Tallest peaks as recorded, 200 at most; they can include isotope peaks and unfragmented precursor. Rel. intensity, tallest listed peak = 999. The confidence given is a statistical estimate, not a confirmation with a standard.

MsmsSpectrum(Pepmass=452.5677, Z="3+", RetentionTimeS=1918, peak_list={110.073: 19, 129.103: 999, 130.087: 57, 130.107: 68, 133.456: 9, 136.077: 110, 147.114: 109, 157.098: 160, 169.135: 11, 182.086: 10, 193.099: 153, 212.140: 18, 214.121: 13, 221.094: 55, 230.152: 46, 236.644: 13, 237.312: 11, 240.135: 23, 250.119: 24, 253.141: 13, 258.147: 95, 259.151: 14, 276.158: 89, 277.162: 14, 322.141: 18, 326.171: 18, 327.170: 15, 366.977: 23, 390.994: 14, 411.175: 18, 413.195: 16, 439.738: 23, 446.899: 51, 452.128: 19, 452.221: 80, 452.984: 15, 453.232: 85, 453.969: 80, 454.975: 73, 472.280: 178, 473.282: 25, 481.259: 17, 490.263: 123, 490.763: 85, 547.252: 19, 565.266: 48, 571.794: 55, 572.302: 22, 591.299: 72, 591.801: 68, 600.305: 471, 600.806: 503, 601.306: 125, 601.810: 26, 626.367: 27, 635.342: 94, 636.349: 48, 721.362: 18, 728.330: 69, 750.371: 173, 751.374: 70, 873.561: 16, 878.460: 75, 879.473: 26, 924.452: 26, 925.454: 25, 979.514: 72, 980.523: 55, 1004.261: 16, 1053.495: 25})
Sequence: GVGYTKDYPVEK
P(correct): 99%
Not ruled out: none found
Molecular formula: C62H94N14O20; Calculated mass: 1354.6769 Da; Precursor error: +3.2 ppm; Protein match: Short/branched chain specific acyl-CoA dehydrogenase, mitochondrial (ACADSB, P45954); Protein positions: 391-402; Order not shown by the fragments: G1-V2, P9-V10
Peak identities: a2 (129.103), y1-NH3 (130.087), a2 M+1 (130.107), Imm-Y (136.077), y1 (147.114), b2 (157.098), int(GY-CO) (193.099), int(TK-H2O) (212.140), b3 (214.121), int(GY) (221.094), int(TK) (230.152), y4^2 (236.644), y2-H2O (258.147), y2-H2O M+1 (259.151), y2 (276.158), y2 M+1 (277.162), int(GYT) (322.141), int(PVE) (326.171), y7^2 (439.738), p-NH3^3 (446.899), y4 (472.280), y4 M+1 (473.282), y8-H2O^2 (481.259), y8^2 (490.263), y8^2 M+1 (490.763), y9^2 (571.794), y10-H2O^2 (591.299), y10-H2O^2 M+1 (591.801), y10^2 (600.305), y10^2 M+1 (600.806), y10^2 M+2 (601.306), y10^2 M+3 (601.810), y5 (635.342), y5 M+1 (636.349), b7 (721.362), y6 (750.371), y6 M+1 (751.374), y7 (878.460), y8 (979.514), y8 M+1 (980.523)

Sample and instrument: Species: Homo sapiens. The fragmentation method was HCD.